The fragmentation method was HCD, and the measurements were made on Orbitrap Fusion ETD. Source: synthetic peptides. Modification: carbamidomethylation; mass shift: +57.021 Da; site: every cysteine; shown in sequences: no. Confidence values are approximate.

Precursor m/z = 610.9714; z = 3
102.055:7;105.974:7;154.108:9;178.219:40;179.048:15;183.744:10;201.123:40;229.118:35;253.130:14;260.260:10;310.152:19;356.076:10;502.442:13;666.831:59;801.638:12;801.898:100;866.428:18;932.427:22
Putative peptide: VEGGGVSSLLPNHHHPHG
Est. probability: 0.90
Alternatives: none
Mods: none
Formula: C79H119N27O24
Precursor error: +0.1 ppm
Intensity explained: 68%
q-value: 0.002
Observed mass: 1829.892 Da
Specificity: one end was not made by the enzyme
Order taken from the database: G3-V6, S7-L10, P11-H15, P16-G18
Fragment assignments: 102.055: E immonium, 201.123: a2, 229.118: b2, 310.152: y3, 666.831: y12^2, 801.898: y16^2, 866.428: y17^2, 932.427: y8